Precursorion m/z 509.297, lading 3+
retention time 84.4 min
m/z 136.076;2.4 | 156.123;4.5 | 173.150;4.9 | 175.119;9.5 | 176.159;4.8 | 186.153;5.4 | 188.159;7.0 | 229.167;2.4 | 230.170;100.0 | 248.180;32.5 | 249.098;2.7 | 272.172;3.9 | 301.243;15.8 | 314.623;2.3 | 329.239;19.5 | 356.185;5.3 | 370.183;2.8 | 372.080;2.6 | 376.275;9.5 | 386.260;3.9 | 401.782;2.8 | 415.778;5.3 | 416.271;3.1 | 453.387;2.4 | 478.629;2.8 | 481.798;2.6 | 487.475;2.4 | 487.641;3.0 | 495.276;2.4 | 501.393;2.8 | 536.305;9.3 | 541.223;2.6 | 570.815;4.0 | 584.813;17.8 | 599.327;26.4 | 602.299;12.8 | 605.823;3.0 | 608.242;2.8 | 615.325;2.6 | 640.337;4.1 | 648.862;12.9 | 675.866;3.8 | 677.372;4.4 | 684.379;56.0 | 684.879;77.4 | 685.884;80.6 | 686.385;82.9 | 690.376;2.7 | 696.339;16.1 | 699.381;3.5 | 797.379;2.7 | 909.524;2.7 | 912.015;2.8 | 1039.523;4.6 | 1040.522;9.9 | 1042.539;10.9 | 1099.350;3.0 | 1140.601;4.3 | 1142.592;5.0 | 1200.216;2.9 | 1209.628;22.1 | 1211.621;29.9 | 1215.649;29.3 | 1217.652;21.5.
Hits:
* [+229.1629]-VGSK[+229.1629]C[+57.0215]C[+57.0215]K[+229.1629]: good
Formula: C56[13C]12H119N14[15N]3O17S2
Monoisotopic mass: 1524.8725 Da
Explained intensity: 25%
Cleavages seen: 5 of 6
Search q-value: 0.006
Source protein: Albumin (ALB, P02768)
Location: 457-463
Observed mass: 1524.869 Da
Labelled peaks:
m/z 136.076;2.4 unassigned | 156.123;4.5 unassigned | 173.150;4.9 unassigned | 175.119;9.5 unassigned | 176.159;4.8 unassigned | 186.153;5.4 unassigned | 188.159;7.0 unassigned | 229.167;2.4 unassigned | 230.170;100.0 cleaved tag | 248.180;32.5 unassigned | 249.098;2.7 unassigned | 272.172;3.9 unassigned | 301.243;15.8 a1 | 314.623;2.3 unassigned | 329.239;19.5 b1 | 356.185;5.3 unassigned | 370.183;2.8 unassigned | 372.080;2.6 unassigned | 376.275;9.5 y1 | 386.260;3.9 b2 | 401.782;2.8 unassigned | 415.778;5.3 b4^2+ | 416.271;3.1 unassigned | 453.387;2.4 unassigned | 478.629;2.8 unassigned | 481.798;2.6 unassigned | 487.475;2.4 unassigned | 487.641;3.0 unassigned | 495.276;2.4 unassigned | 501.393;2.8 unassigned | 536.305;9.3 y2 | 541.223;2.6 unassigned | 570.815;4.0 y5^2+ | 584.813;17.8 unassigned | 599.327;26.4 y6^2+ | 602.299;12.8 unassigned | 605.823;3.0 unassigned | 608.242;2.8 unassigned | 615.325;2.6 unassigned | 640.337;4.1 unassigned | 648.862;12.9 unassigned | 675.866;3.8 unassigned | 677.372;4.4 unassigned | 684.379;56.0 unassigned | 684.879;77.4 unassigned | 685.884;80.6 unassigned | 686.385;82.9 unassigned | 690.376;2.7 unassigned | 696.339;16.1 y3 | 699.381;3.5 unassigned | 797.379;2.7 unassigned | 909.524;2.7 unassigned | 912.015;2.8 unassigned | 1039.523;4.6 unassigned | 1040.522;9.9 unassigned | 1042.539;10.9 unassigned | 1099.350;3.0 unassigned | 1140.601;4.3 unassigned | 1142.592;5.0 unassigned | 1200.216;2.9 unassigned | 1209.628;22.1 unassigned | 1211.621;29.9 unassigned | 1215.649;29.3 unassigned | 1217.652;21.5 unassigned.

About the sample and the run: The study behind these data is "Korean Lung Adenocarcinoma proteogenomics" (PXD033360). The sample originates from Homo sapiens. The sample: material: lung tissue; clinical group: never-smoker lung adenocarcinoma without EGFR or ALK alteration; extract: tryptic peptides, high-pH reversed-phase fraction, global proteome; fraction: 23. The proteins had been digested by trypsin. Peptides were fragmented with HCD and the spectra were recorded on Q Exactive.